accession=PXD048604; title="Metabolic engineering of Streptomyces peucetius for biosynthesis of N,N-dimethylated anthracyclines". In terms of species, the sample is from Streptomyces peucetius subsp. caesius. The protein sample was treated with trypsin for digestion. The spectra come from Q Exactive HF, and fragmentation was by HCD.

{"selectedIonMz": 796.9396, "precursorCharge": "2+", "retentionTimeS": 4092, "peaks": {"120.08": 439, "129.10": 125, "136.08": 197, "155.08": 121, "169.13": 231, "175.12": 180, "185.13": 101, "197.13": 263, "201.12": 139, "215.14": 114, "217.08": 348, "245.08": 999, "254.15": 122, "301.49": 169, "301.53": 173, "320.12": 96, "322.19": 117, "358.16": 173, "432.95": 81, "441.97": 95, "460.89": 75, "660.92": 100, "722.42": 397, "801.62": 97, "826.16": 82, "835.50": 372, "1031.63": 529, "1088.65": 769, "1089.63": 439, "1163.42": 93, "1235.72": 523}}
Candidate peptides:
  DEIFGPVLSVLTFR (confidence 0.99)
Formula: C75H117N17O21; Monoisotopic mass: 1591.8610 Da; Mass error: +2.3 ppm; Intensity explained: 75%; Bond coverage: 8 of 13; Organism: Streptomyces peucetius
Fragment assignments: 175.12 y1+, 322.19 y2+, 722.42 y6+, 835.50 y7+, 1031.63 y9+, 1088.65 y10+, 1235.72 y11+, 245.08 b2+, 358.16 b3+, 217.08 a2+, 155.08 internal-GP, 169.13 internal-PV-CO, 197.13 internal-PV, 201.12 internal-LS, 215.14 internal-LT, 254.15 internal-GPV, 120.08 imm F